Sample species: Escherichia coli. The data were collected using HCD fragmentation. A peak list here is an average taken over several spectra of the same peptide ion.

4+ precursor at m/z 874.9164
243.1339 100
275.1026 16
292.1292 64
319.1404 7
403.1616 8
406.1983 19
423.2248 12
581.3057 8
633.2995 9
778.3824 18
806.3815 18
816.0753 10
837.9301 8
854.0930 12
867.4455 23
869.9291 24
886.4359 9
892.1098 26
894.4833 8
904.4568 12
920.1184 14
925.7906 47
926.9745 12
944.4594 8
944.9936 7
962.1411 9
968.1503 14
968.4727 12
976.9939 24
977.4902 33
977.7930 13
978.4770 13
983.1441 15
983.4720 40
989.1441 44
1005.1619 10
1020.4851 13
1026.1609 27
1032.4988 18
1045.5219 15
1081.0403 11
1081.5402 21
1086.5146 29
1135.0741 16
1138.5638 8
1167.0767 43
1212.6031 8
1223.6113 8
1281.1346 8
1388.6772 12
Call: LEYQWTN[+0.9840]N[+0.9840]IGDAHTIGTRPDNGM[+15.9949]LSLGVSYR
Est. probability: 0.90
Modified residues: deamidation on N7, deamidation on N8 and oxidation on M23; Formula: C151H230N42O52S; Share of listed intensity explained: 43%; Protein match: Outer membrane protein A (ompA, P0A910); Residues: 160-190; Stretches of unproven order: L1-E2, Q4-N7, T14-I15, G16-D20, N21-L26, G27-R31
Fragment annotation:
b2: 243.1339
internal-WTN[+0.9840]: 403.1616
b3: 406.1983
y5: 581.3057
y22 3+: 778.3824
y23 3+: 816.0753
y16-CH4SO 2+: 837.9301
y16 2+: 869.9291
y18-CH4SO 2+: 944.9936
y18-NH3 2+: 968.4727
y18 2+: 976.9939
y18 2+ isotope: 977.4902
y19 2+: 1045.5219
y20 2+: 1081.0403
y10-NH3: 1081.5402
y22-CH4SO 2+: 1135.0741
y21 2+: 1138.5638
y22 2+: 1167.0767
y11: 1212.6031
y23 2+: 1223.6113
y24 2+: 1281.1346